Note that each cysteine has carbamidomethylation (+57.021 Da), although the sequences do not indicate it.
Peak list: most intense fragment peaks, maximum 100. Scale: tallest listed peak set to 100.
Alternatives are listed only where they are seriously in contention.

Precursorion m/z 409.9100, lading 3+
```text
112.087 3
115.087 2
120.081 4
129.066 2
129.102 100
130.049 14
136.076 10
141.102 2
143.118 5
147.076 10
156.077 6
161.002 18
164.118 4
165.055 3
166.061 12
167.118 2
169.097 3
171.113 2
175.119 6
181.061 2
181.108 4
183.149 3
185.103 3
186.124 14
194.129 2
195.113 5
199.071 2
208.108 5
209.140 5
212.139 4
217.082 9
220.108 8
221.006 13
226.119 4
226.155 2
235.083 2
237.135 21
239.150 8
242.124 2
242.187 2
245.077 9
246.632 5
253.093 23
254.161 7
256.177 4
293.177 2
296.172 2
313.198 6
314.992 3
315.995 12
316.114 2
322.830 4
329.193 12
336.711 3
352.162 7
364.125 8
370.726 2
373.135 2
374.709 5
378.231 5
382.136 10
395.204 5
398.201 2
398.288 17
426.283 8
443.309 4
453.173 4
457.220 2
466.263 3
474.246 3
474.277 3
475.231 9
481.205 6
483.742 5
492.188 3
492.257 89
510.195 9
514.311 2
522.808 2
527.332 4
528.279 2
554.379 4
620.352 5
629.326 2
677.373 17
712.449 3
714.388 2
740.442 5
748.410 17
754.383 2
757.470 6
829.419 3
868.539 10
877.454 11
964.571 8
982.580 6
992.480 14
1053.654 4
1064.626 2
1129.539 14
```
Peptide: VRGIKGEKNVQ
Conf.: 0.90
Chemical formula: C52H94N18O16
Theoretical neutral mass: 1226.7095 Da
Precursor mass error: -1.1 ppm
Share of listed intensity explained: 15%
Backbone bonds with an ion: 8 of 10
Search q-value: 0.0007
Neutral mass: 1226.708 Da
Peptide ends: one end was not made by the enzyme
Residues the ladder does not order: V1-R2, G6-E7
Assigned peaks: 147.08: y1, 256.18: b2, 313.20: b3, 426.28: b4, 554.38: b5, 740.44: b7, 370.73: b7(2+), 868.54: b8, 982.58: b9, 129.07: y1-18, 130.05: y1-17, 239.15: b2-17, 120.08: b2-17(2+), 296.17: b3-17, 964.57: b9-18, 1064.63: b10-17, 398.29: a4, 712.45: a7, 112.09: immonium R-17

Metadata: Taxonomy: Caenorhabditis elegans. Experimental condition: strain: syp-4::ha(ie29); gfp::cosa-1(meIs8); genotype: HA-tagged SYP-4, GFP-tagged COSA-1; material: meiotic nuclei from germline; time: young adult (48 hours after L1); medium: peptone-enriched nematode growth medium with E. coli OP50; treatment: bait: anti-HA antibody (SYP-4::HA); extract: anti-HA immunoprecipitation, in-gel digestion. Proteins were subjected to digestion with chymotrypsin.